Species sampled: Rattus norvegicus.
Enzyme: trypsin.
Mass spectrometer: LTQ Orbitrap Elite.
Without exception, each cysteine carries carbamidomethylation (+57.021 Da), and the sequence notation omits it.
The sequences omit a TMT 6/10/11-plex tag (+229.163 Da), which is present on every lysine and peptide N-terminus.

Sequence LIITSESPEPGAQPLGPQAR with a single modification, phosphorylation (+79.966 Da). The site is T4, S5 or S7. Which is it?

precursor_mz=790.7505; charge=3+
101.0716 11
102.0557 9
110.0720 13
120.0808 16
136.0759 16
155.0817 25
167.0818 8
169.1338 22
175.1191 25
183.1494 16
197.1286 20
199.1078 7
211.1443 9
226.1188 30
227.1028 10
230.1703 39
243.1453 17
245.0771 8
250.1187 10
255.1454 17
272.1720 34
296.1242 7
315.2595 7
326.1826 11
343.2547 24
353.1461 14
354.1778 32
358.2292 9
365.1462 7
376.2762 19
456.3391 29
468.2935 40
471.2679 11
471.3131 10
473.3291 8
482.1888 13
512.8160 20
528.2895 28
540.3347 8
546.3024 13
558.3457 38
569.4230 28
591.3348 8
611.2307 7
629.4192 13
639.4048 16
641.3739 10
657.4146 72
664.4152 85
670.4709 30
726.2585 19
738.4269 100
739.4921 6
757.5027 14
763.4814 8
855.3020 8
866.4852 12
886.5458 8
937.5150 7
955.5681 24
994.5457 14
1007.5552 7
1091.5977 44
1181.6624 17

The peptide is LIITSES[Phospho]PEPGAQPLGPQAR; the site is S7. There is a fit between b5 at 757.5027 and b6 at 886.5458 and S7, and none between b5 at 757.5027 and b6 at 886.5458 and S5. The site that agrees with b4 at 670.4709, b5 at 757.5027 and b6 at 886.5458 is S7 and not T4.

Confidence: high, 99%
Interpreted peaks: 175.1191 = y1 +R | 471.2679 = y4 +PQA | 528.2895 = y5 +G | 641.3739 = y6 +L | 738.4269 = y7 +P | 866.4852 = y8 +Q | 937.5150 = y9 +A | 994.5457 = y10 +G | 1091.5977 = y11 +P | 546.3024 = y11^2+ | 343.2547 = b1 +L | 456.3391 = b2 +I | 569.4230 = b3 +I | 670.4709 = b4 +T | 757.5027 = b5 +S | 886.5458 = b6 +E | 739.4921 = b5-18 | 955.5681 = b7-98 | 1181.6624 = b9-98 | 315.2595 = a1 | 226.1188 = int PGA | 354.1778 = int PGAQ | 101.0716 = immonium Q | 102.0557 = immonium E | 230.1703 = cleaved tag